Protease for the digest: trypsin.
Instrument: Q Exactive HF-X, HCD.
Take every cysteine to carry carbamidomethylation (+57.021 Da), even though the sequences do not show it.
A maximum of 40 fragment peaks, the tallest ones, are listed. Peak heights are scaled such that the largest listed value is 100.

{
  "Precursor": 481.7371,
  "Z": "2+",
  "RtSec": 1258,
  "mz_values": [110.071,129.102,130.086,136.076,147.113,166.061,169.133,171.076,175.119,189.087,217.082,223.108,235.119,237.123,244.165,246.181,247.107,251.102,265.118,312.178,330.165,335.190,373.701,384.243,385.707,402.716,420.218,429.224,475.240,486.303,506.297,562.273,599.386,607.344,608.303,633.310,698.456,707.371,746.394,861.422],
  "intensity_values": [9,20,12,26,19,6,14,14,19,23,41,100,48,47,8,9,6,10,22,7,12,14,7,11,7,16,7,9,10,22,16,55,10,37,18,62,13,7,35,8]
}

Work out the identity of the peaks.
[(633.310, "y5"), (562.273, "y4"), (217.082, "b2"), (746.394, "y6"), (136.076, "imm Y"), (189.087, "a2"), (175.119, "y1"), (330.165, "b3"), (475.240, "y3"), (110.071, "imm H"), (861.422, "y7"), (312.178, "y2"), (373.701, "y6++")]

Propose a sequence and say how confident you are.
TDLASYHR - almost certain